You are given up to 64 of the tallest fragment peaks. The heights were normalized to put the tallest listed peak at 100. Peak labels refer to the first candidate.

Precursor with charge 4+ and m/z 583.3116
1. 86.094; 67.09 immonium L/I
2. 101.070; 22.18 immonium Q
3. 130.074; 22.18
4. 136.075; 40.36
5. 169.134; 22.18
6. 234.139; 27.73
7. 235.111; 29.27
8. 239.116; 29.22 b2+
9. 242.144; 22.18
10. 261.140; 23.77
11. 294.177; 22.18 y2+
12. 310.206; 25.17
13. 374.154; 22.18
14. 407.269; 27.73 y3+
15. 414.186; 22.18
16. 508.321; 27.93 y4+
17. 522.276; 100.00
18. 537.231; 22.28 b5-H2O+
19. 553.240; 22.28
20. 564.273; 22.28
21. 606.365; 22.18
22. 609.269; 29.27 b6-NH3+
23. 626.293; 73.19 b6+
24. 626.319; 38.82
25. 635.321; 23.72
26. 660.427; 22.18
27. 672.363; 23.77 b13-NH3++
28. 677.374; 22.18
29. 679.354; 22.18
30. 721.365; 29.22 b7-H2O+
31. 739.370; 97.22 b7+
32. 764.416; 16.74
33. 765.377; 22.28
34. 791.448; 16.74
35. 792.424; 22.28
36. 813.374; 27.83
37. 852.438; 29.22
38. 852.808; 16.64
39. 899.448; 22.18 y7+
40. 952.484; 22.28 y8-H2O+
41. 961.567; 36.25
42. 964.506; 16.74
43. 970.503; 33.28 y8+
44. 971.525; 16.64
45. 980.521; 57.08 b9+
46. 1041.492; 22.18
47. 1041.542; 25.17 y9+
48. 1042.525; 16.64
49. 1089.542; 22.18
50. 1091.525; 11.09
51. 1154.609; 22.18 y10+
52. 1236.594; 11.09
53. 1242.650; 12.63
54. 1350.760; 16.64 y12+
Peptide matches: {"THTSQAILQPVLAAEDFTIFK": "90%"}
Chemical formula: C107H168N26O32
Precursor error: -6.2 ppm
Explained intensity: 44%
Bonds covered: 11 of 20
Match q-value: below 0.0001
Species: Homo sapiens
Measured neutral mass: 2329.217 Da

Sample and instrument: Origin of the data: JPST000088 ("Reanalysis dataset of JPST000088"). Species: Homo sapiens. The proteins underwent trypsin digestion. The instrument used was TripleTOF 5600.